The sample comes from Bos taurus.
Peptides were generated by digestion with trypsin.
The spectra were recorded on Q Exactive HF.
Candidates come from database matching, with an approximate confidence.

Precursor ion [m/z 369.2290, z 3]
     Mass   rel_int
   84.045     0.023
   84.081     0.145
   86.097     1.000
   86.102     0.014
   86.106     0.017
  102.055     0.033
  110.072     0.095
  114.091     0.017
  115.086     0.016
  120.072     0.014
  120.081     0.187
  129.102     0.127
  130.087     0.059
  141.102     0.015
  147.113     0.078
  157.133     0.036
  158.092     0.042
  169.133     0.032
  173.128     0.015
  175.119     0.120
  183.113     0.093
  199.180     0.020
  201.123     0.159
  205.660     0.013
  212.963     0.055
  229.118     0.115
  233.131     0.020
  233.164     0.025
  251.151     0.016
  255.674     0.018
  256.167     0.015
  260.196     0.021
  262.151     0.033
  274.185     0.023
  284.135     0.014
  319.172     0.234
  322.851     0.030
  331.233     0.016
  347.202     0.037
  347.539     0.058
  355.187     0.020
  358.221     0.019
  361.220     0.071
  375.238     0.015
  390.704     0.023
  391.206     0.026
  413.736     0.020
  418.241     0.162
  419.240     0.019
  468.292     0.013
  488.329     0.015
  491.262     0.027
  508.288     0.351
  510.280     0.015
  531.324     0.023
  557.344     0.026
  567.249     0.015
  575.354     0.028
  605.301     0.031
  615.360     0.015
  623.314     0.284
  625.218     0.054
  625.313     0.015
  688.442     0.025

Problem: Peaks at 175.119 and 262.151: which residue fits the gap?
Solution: A difference of 87.032 is observed; it matches serine (S), residue mass 87.032.

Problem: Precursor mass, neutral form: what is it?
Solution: 1104.665 Da, the result of (m/z minus 1.00728) times 3.

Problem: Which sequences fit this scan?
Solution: KVFISLVGSR (confident, 99%)

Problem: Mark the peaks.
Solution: 84.081 is immonium K-NH3, 86.097 is immonium L/I, 120.081 is immonium F, 158.092 is y1-NH3, 173.128 is int. IS-CO, 175.119 is y1, 183.113 is int. IS-H2O, 201.123 is int. IS, 262.151 is y2, 319.172 is y3, 375.238 is b3, 418.241 is y4, 531.324 is y5, 557.344 is b5-H2O, 575.354 is b5, 688.442 is b6